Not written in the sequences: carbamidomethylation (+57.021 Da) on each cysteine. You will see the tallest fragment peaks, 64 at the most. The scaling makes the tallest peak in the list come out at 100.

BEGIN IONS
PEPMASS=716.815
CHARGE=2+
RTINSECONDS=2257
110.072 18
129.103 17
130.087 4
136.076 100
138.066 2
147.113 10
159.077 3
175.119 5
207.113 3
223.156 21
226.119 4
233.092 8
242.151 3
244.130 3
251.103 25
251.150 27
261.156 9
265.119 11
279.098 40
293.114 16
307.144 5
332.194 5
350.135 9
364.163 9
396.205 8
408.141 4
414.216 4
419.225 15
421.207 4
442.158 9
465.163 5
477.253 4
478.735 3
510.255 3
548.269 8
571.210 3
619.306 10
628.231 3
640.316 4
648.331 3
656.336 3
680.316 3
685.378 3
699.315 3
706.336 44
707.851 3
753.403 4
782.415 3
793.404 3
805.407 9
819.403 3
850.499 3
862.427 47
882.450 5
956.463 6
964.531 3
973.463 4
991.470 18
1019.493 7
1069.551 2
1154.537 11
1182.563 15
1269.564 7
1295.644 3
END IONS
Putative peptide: YDYEGVSAESANK, probability 99%
Chemical formula: C61H89N15O25; Calculated monoisotopic mass: 1431.6154 Da; Share of listed intensity explained: 68%; Bond coverage: 12 of 12; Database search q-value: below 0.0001; Protein: Uncharacterized protein (Esi_0430_0005, D8LN90); Location: 943-955; Protein's organism: Ectocarpus siliculosus
Matched peaks: [(147.113, "y1 +K"), (261.156, "y2 +N"), (332.194, "y3 +A"), (419.225, "y4 +S"), (548.269, "y5 +E"), (619.306, "y6 +A"), (706.336, "y7 +S"), (805.407, "y8 +V"), (862.427, "y9 +G"), (991.470, "y10 +E"), (1154.537, "y11 +Y"), (1269.564, "y12 +D"), (279.098, "b2 +YD"), (442.158, "b3 +Y"), (571.210, "b4 +E"), (628.231, "b5 +G"), (129.103, "y1-H2O"), (130.087, "y1-NH3"), (244.130, "y2-NH3"), (973.463, "y10-H2O"), (251.103, "a2"), (159.077, "int. SA"), (265.119, "int. YE-CO"), (293.114, "int. YE"), (350.135, "int. YEG"), (408.141, "int. DYE"), (465.163, "int. DYEG"), (136.076, "immonium Y")]
Probable second peptide in the scan: HLYHELYLGCK (2+, m/z 716.86): b2 251.150, y2 307.144, y3 364.163, b3 414.216, y4 477.253, y5 640.316, b5 680.316, y6 753.403, b6 793.404, b7 956.463, y8 1019.493, b8 1069.551, y9 1182.563, y10 1295.644

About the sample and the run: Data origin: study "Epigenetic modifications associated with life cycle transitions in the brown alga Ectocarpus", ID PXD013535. The material is from Ectocarpus siliculosus. The sample: strain: Ec32; material: histones from isolated nuclei; extract: acid-extracted histones, SDS-PAGE gel band, protease digest. Digested with trypsin. Recorded with HCD fragmentation (instrument: Q Exactive HF-X).